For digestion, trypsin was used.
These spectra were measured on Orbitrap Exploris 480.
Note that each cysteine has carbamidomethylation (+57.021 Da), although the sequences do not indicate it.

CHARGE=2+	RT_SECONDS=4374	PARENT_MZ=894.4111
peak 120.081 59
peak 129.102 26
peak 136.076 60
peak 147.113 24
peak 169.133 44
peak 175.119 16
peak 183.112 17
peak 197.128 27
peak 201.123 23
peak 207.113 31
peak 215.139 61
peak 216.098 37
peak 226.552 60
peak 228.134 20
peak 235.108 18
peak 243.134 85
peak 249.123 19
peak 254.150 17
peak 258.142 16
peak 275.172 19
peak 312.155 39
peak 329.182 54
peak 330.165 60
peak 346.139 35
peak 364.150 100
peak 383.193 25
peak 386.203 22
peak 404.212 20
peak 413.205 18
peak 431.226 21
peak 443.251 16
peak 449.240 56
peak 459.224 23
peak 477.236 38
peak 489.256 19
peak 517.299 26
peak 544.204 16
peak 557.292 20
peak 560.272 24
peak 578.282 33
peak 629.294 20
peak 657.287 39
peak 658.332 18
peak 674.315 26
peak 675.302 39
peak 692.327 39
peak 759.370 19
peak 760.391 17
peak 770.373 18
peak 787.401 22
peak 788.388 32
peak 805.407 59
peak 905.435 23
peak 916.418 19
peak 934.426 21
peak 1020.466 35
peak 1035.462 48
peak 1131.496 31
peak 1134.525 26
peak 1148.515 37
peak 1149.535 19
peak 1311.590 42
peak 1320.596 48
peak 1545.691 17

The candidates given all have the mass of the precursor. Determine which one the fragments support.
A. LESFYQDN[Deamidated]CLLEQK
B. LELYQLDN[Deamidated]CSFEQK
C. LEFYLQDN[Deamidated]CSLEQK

Option: A; peptide: LESFYQDN[Deamidated]CLLEQK. How many b and y ions match? 12 for A, 5 for B and 6 for C.

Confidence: probable
Assignments: imm. F at 120.081 | y1-H2O at 129.102 | imm. Y at 136.076 | y1 at 147.113 | a2 at 215.139 | b2 at 243.134 | y2-NH3 at 258.142 | y2 at 275.172 | b3-H2O at 312.155 | b3 at 330.165 | int ESF-H2O at 346.139 | int ESF at 364.150 | y3-H2O at 386.203 | y3 at 404.212 | a4 at 449.240 | b4-H2O at 459.224 | b4 at 477.236 | y4 at 517.299 | y7 at 905.435 | y8 at 1020.466 | y9-NH3 at 1131.496 | y9 at 1148.515 | y10 at 1311.590 | y12 at 1545.691